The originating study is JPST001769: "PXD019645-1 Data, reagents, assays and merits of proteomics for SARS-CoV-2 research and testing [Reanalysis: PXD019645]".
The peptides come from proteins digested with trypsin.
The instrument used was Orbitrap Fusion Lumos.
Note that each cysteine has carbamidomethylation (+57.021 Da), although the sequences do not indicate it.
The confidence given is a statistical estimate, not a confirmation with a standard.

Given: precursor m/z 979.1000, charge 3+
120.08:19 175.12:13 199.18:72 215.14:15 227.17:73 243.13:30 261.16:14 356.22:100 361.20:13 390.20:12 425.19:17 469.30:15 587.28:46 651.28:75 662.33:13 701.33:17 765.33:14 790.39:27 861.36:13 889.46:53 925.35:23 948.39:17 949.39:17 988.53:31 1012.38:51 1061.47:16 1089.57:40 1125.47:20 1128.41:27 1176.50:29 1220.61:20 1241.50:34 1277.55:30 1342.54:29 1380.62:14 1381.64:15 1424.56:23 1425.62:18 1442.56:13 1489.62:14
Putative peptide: M(ox)GFCTDREDINSLCMTVVQNLMER (prob. 90%)
Mods: oxidation on M1; Chemical formula: C118H195N35O42S5; Calculated monoisotopic mass: 2934.2802 Da; Precursor mass error: -0.7 ppm; Backbone bonds with an ion: 10 of 23; Residues the ladder does not order: M1-D9, N11-S12, L13-C14, N20-E23
Fragment assignments: 120.08 imm F; 175.12 y1; 662.33 y5; 790.39 y6; 889.46 y7; 988.53 y8; 1089.57 y9; 1128.41 b9; 1220.61 y10; 1241.50 b10; 1424.56 b12-H2O; 1442.56 b12